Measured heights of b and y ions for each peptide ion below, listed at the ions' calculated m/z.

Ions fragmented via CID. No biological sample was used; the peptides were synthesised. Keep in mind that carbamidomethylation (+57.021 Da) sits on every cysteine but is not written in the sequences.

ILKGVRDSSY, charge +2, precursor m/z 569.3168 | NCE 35
182.081 | 209 y1+
227.175 | 493 b2+
256.184 | 8 b5++
269.113 | 206 y2+
314.140 | 9 y5++
334.234 | 32 b6++
355.270 | 154 b3+
356.145 | 224 y3+
363.674 | 4 y6++
391.748 | 213 b7++
392.185 | 44 y7++
412.292 | 255 b4+
435.264 | 255 b8++
456.233 | 10000 y8++
471.172 | 54 y4+
478.780 | 837 b9++
511.360 | 323 b5+
512.775 | 2123 y9++
627.273 | 833 y5+
667.461 | 236 b6+
726.342 | 598 y6+
783.363 | 7749 y7+
869.520 | 172 b8+
911.458 | 3442 y8+
956.552 | 165 b9+
1024.542 | 209 y9+

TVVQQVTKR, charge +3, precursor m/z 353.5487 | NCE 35
152.111 | 1 y2++
175.119 | 38 y1+
201.123 | 1084 b2+
252.169 | 14 y4++
300.192 | 40 b3+
303.214 | 5 y2+
316.198 | 44 y5++
380.227 | 224 y6++
404.262 | 13 y3+
429.761 | 10000 y7++
479.296 | 328 y8++
503.330 | 17 y4+
556.309 | 9 b5+
631.389 | 29 y5+
655.377 | 1 b6+
759.447 | 3 y6+

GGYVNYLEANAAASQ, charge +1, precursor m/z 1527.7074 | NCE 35
447.220 | 41 y5+
491.225 | 85 b5+
561.263 | 196 y6+
632.300 | 552 y7+
654.288 | 446 b6+
761.342 | 995 y8+
767.372 | 486 b7+
874.427 | 1108 y9+
896.415 | 939 b8+
967.452 | 2374 b9+
1037.490 | 613 y10+
1081.495 | 1709 b10+
1151.533 | 859 y11+
1152.532 | 7222 b11+
1223.569 | 6743 b12+
1250.601 | 447 y12+
1294.606 | 10000 b13+
1381.638 | 7549 b14+
1413.664 | 132 y13+
1470.686 | 23 y14+

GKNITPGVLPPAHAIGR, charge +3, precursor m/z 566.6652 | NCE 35
173.116 | 42 y3++
175.119 | 78 y1+
186.124 | 485 b2+
207.129 | 46 b4++
232.140 | 73 y2+
277.164 | 218 y5++
300.167 | 242 b3+
306.179 | 36 b6++
312.682 | 132 y6++
334.690 | 59 b7++
345.224 | 313 y3+
361.209 | 518 y7++
384.224 | 472 b8++
409.735 | 10000 y8++
413.251 | 572 b4+
416.262 | 359 y4+
440.766 | 584 b9++
466.277 | 840 y9++
489.293 | 414 b10++
514.298 | 972 b5+
537.819 | 165 b11++
544.322 | 256 y11++
553.320 | 711 y5+
573.338 | 25 b12++
592.849 | 4409 y12++
611.351 | 228 b6+
624.358 | 217 y6+
641.867 | 286 b13++
643.372 | 2771 y13++
668.373 | 367 b7+
677.385 | 315 b14++
699.914 | 989 y14++
721.410 | 1462 y7+
756.936 | 3281 y15++
762.438 | 237 b16++
767.441 | 1210 b8+
818.463 | 4014 y8+
820.983 | 17 y16++
880.525 | 2524 b9+
931.547 | 457 y9+
977.578 | 43 b10+
1030.616 | 57 y10+
1074.631 | 9 b11+
1087.637 | 9 y11+
1145.668 | 45 b12+
1184.690 | 193 y12+
1285.738 | 12 y13+

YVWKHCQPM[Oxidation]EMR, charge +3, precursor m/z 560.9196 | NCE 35
175.119 | 216 y1+
218.105 | 29 y3++
263.139 | 826 b2+
289.160 | 988 b4++
306.159 | 666 y2+
340.149 | 798 y5++
404.178 | 109 y6++
435.202 | 120 y3+
437.705 | 77 b6++
449.218 | 236 b3+
484.193 | 778 y7++
501.734 | 1870 b7++
550.261 | 221 b8++
552.723 | 3550 y8++
577.313 | 571 b4+
582.237 | 141 y4+
616.770 | 831 y9++
623.778 | 122 b9++
679.290 | 2610 y5+
688.300 | 1185 b10++
709.810 | 10000 y10++
714.372 | 84 b5+
753.820 | 184 b11++
759.344 | 690 y11++
807.349 | 183 y6+
874.403 | 113 b6+
967.379 | 218 y7+
1002.461 | 229 b7+
1099.514 | 20 b8+
1104.438 | 236 y8+

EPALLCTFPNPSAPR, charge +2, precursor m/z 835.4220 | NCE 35
272.172 | 1235 y2+
298.140 | 72 b3+
343.209 | 592 y3+
411.224 | 184 b4+
430.241 | 191 y4+
493.756 | 7 y9++
524.308 | 515 b5+
527.294 | 3181 y5+
630.314 | 219 y11++
641.337 | 503 y6+
684.339 | 330 b6+
686.856 | 215 y12++
722.374 | 163 y13++
738.389 | 10000 y7+
770.901 | 167 y14++
785.386 | 477 b7+
885.458 | 2766 y8+
932.455 | 1720 b8+
986.505 | 2781 y9+
1029.507 | 84 b9+
1143.550 | 404 b10+
1146.536 | 5386 y10+
1240.603 | 46 b11+
1259.620 | 1978 y11+
1327.635 | 264 b12+
1372.704 | 213 y12+
1398.672 | 719 b13+
1443.741 | 93 y13+
1495.725 | 15 b14+
1540.794 | 3 y14+

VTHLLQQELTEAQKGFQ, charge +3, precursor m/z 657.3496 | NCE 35
201.123 | 6 b2+
226.137 | 2 b4++
240.134 | 30 y4++
294.145 | 177 y2+
304.164 | 12 y5++
338.182 | 81 b3+
339.682 | 53 y6++
346.708 | 11 b6++
351.166 | 240 y3+
404.203 | 66 y7++
410.737 | 66 b7++
451.266 | 120 b4+
454.727 | 460 y8++
475.259 | 622 b8++
479.261 | 719 y4+
511.269 | 251 y9++
531.801 | 1027 b9++
564.350 | 292 b5+
575.791 | 117 y10++
582.325 | 968 b10++
607.320 | 1395 y5+
639.820 | 267 y11++
646.846 | 659 b11++
678.357 | 1898 y6+
682.364 | 801 b12++
692.409 | 237 b6+
703.849 | 107 y12++
746.394 | 590 b13++
760.391 | 65 y13++
807.400 | 1451 y7+
810.441 | 969 b14++
816.933 | 22 y14++
820.468 | 174 b7+
838.952 | 1964 b15++
885.463 | 62 y15++
908.447 | 1451 y8+
912.486 | 10000 b16++
949.510 | 421 b8+
1021.531 | 147 y9+
1062.594 | 556 b9+
1150.574 | 28 y10+
1163.642 | 164 b10+
1292.684 | 64 b11+
1363.722 | 42 b12+
1491.780 | 27 b13+

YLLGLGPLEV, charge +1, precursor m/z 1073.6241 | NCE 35
360.213 | 40 y3+
390.239 | 3 b3+
447.260 | 343 b4+
457.266 | 2008 y4+
514.287 | 3645 y5+
560.344 | 613 b5+
617.366 | 1164 b6+
627.371 | 1191 y6+
684.393 | 4080 y7+
714.419 | 754 b7+
797.477 | 4377 y8+
827.503 | 2615 b8+
910.561 | 362 y9+
956.545 | 10000 b9+

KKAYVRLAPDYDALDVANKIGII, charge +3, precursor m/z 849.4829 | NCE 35
245.186 | 64 y2+
246.152 | 8 b4++
257.197 | 68 b2+
272.197 | 26 y5++
302.207 | 85 y3+
328.234 | 76 b3+
329.218 | 32 y6++
373.737 | 78 b6++
414.271 | 85 y8++
415.292 | 193 y4+
430.279 | 109 b7++
465.798 | 889 b8++
471.785 | 32 y9++
491.298 | 346 b4+
514.324 | 160 b9++
528.327 | 175 y10++
543.386 | 409 y5+
571.838 | 1654 b10++
590.366 | 133 b5+
621.359 | 98 y12++
653.369 | 803 b11++
657.429 | 1456 y6+
710.883 | 2103 b12++
728.466 | 3040 y7+
746.401 | 3435 b13++
746.467 | 3435 b6+
760.404 | 200 y14++
802.943 | 4275 b14++
808.930 | 748 y15++
827.535 | 2233 y8+
859.551 | 156 b7+
860.457 | 5713 b15++
900.991 | 275 y17++
909.991 | 10000 b16++
930.588 | 1244 b8+
942.562 | 2527 y9+
945.510 | 7212 b17++
979.041 | 213 y18++
1002.531 | 4055 b18++
1027.641 | 121 b9+
1028.575 | 289 y19++
1055.646 | 819 y10+
1066.579 | 3213 b19++
1110.107 | 399 y20++
1123.121 | 3994 b20++
1126.683 | 920 y11+
1142.668 | 735 b10+
1145.626 | 3352 y21++
1151.631 | 6274 b21++
1208.173 | 5386 b22++
1209.673 | 2732 y22++
1241.710 | 228 y12+
1305.731 | 90 b11+
1404.773 | 595 y13+
1420.758 | 208 b12+
1491.795 | 107 b13+
1519.800 | 25 y14+
1604.880 | 49 b14+
1616.853 | 174 y15+
1687.890 | 12 y16+
1719.906 | 100 b15+
1818.975 | 37 b16+
1890.012 | 9 b17+

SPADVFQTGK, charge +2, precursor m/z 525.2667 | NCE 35
185.092 | 1736 b2+
204.134 | 630 y2+
256.129 | 1636 b3+
305.182 | 2002 y3+
340.192 | 166 y6++
371.156 | 3789 b4+
433.224 | 2573 y8++
433.241 | 2573 y4+
470.225 | 3979 b5+
481.751 | 9365 y9++
580.309 | 10000 y5+
617.293 | 916 b6+
679.377 | 4771 y6+
745.352 | 881 b7+
794.404 | 6792 y7+
846.399 | 1388 b8+
865.441 | 7246 y8+
903.421 | 396 b9+
962.494 | 161 y9+